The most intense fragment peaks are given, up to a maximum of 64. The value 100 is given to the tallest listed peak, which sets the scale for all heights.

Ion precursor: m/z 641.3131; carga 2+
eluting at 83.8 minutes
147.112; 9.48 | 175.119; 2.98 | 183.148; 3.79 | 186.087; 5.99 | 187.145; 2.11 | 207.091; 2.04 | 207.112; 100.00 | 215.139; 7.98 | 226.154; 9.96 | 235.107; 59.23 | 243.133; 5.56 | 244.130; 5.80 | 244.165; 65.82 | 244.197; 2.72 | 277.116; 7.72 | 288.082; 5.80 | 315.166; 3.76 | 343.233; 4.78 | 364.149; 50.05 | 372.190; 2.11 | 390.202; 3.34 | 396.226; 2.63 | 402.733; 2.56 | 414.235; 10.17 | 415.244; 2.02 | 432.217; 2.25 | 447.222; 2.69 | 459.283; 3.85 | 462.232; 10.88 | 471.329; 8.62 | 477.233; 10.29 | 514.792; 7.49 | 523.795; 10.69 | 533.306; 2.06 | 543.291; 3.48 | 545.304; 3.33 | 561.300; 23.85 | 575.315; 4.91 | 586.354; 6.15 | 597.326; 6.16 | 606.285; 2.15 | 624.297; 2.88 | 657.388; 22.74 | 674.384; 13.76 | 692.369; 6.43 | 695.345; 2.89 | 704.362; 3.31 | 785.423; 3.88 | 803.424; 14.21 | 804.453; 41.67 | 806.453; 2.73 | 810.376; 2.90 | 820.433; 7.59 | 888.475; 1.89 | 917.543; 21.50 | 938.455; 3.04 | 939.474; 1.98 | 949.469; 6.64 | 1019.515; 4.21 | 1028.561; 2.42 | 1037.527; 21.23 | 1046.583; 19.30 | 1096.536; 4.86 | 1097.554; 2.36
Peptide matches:
1. ANFEQFLQER [0.90]
PTMs: none | Elemental formula: C57H84N16O18 | Theoretical neutral mass: 1280.6149 Da | Precursor mass error: -2.6 ppm | Cleavages seen: 7 of 9 | Source protein: Large ribosomal subunit protein eL22 (Rpl22, A0A3L7IA10) | Protein's organism: Cricetulus griseus | Precursor neutral mass: 1280.612 Da | Cleavage: one end was not made by the enzyme
Assignments: y1 (175.119) | b2 (186.087) | y3 (432.217) | y4 (545.304) | y5 (692.369) | y6 (820.433) | y7 (949.469) | y8 (1096.536)

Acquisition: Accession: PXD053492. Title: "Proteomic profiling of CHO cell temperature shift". Taxon: Cricetulus griseus. Experimental condition: strain: CHO-K1 (monoclonal antibody producing); material: cells; medium: SFM-II; treatment: temperature shift to 31 °C. Proteolysis: trypsin. How were the spectra acquired? On Orbitrap Eclipse, using HCD.